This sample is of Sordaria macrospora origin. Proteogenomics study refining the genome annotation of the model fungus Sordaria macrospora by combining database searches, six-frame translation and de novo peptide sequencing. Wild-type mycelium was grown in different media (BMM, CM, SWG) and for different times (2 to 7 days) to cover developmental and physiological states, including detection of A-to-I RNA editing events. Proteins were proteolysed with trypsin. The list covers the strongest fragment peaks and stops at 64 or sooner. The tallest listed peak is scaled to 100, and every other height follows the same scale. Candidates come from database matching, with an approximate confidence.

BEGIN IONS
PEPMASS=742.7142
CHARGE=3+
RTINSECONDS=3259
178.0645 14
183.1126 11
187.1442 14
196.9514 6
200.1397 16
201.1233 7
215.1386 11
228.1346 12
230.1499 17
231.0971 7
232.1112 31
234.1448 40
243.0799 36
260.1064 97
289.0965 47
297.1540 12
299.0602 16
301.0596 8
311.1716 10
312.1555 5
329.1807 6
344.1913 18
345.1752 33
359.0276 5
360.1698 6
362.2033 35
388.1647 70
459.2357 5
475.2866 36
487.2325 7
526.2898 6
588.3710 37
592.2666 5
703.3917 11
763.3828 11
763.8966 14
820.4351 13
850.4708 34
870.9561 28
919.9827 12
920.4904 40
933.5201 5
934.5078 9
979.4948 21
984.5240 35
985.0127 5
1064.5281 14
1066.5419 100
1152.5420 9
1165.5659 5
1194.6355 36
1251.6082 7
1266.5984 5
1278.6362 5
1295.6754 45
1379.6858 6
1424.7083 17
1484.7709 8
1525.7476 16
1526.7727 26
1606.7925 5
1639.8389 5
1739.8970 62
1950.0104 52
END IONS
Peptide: VC[Carbamidomethyl]QVTLTETKSEFDIIQSK
Confidence: secure
Molecular formula: C96H160N24O34S | Calculated monoisotopic mass: 2225.1249 Da | Precursor error: -1.9 ppm | Matched intensity: 74% | Cleavages seen: 15 of 18 | Protein: Phosphotransferase (SMACR_05818, A0A8S8ZJH6) | Residues the ladder does not order: V1-C2, T5-L6, S18-K19
Peak annotations:
int. VT-H2O	183.1126
int. TL-CO	187.1442
int. QV-CO	200.1397
int. VT	201.1233
int. TL	215.1386
int. QV	228.1346
int. TK	230.1499
int. TE	231.0971
a2+	232.1112
y2+	234.1448
b2+	260.1064
int. C[Carbamidomethyl]Q	289.0965
int. QVT-H2O	311.1716
int. QVT	329.1807
y3-H2O+	344.1913
y3-NH3+	345.1752
a3+	360.1698
y3+	362.2033
b3+	388.1647
a4+	459.2357
y4+	475.2866
b4+	487.2325
y5+	588.3710
y6+	703.3917
y13++	763.3828
y7+	850.4708
y16++	919.9827
y8+	979.4948
y9+	1066.5419
y10+	1194.6355
y11-NH3+	1278.6362
y11+	1295.6754
y12+	1424.7083
y13+	1525.7476
y15+	1739.8970
y17-NH3+	1950.0104